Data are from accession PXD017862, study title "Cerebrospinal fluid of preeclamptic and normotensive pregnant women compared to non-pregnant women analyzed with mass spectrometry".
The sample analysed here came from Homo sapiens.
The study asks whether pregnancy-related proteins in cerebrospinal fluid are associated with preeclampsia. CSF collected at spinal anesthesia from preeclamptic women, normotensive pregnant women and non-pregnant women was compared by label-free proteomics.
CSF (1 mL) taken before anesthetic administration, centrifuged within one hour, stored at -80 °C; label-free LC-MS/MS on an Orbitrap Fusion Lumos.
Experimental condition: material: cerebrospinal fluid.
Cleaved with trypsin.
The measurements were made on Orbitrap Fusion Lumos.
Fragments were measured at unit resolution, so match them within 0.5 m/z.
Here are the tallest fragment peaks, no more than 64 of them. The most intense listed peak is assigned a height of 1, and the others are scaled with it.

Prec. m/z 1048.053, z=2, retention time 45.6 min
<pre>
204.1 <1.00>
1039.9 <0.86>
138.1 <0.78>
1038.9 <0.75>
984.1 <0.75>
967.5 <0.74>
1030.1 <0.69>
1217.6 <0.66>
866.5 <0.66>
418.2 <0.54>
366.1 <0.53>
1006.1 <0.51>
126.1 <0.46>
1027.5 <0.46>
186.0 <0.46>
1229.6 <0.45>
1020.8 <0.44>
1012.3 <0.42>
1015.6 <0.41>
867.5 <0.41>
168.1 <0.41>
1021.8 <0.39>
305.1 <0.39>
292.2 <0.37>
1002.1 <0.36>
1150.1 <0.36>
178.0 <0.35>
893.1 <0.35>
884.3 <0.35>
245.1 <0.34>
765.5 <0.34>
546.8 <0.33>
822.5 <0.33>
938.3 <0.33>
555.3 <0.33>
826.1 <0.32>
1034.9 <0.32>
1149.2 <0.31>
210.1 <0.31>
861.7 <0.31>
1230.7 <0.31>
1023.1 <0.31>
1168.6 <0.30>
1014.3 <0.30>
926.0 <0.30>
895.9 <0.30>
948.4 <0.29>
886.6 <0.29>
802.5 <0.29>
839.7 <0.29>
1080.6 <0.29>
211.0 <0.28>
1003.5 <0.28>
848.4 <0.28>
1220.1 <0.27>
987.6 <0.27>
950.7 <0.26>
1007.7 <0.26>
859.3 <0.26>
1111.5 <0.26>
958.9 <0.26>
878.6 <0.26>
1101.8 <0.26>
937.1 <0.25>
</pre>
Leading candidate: MLYQNDLHLTPTLHLTGK
Estimated probability: 0.99
Also possible: none
Formula: C94H151N25O27S
Calculated monoisotopic mass: 2094.0932 Da
Share of listed intensity explained: 31%
Source protein: Contactin-2 (CNTN2, Q02246)
Location: 949-966
Precursor neutral mass: 2094.091 Da
Residues the ladder does not order: M1-L2, Y3-L7, P11-L13, G17-K18
Ions assigned:
<pre>
204.1 <1.00> <y2>
1039.9 <0.86> <?>
138.1 <0.78> <?>
1038.9 <0.75> <precursor-H2O 2+>
984.1 <0.75> <?>
967.5 <0.74> <y9>
1030.1 <0.69> <?>
1217.6 <0.66> <y11>
866.5 <0.66> <y8>
418.2 <0.54> <y4>
366.1 <0.53> <?>
1006.1 <0.51> <?>
126.1 <0.46> <?>
1027.5 <0.46> <?>
186.0 <0.46> <?>
1229.6 <0.45> <b10>
1020.8 <0.44> <?>
1012.3 <0.42> <?>
1015.6 <0.41> <?>
867.5 <0.41> <y8 13C>
168.1 <0.41> <?>
1021.8 <0.39> <?>
305.1 <0.39> <y3>
292.2 <0.37> <?>
1002.1 <0.36> <?>
1150.1 <0.36> <?>
178.0 <0.35> <?>
893.1 <0.35> <?>
884.3 <0.35> <?>
245.1 <0.34> <b2>
765.5 <0.34> <?>
546.8 <0.33> <?>
822.5 <0.33> <?>
938.3 <0.33> <?>
555.3 <0.33> <y5>
826.1 <0.32> <?>
1034.9 <0.32> <?>
1149.2 <0.31> <?>
210.1 <0.31> <?>
861.7 <0.31> <?>
1230.7 <0.31> <b10 13C>
1023.1 <0.31> <?>
1168.6 <0.30> <?>
1014.3 <0.30> <?>
926.0 <0.30> <y16 2+>
895.9 <0.30> <b15 2+>
948.4 <0.29> <?>
886.6 <0.29> <?>
802.5 <0.29> <?>
839.7 <0.29> <?>
1080.6 <0.29> <y10>
211.0 <0.28> <?>
1003.5 <0.28> <?>
848.4 <0.28> <y8-H2O>
1220.1 <0.27> <?>
987.6 <0.27> <?>
950.7 <0.26> <?>
1007.7 <0.26> <?>
859.3 <0.26> <?>
1111.5 <0.26> <b9-NH3>
958.9 <0.26> <?>
878.6 <0.26> <?>
1101.8 <0.26> <?>
937.1 <0.25> <?>
</pre>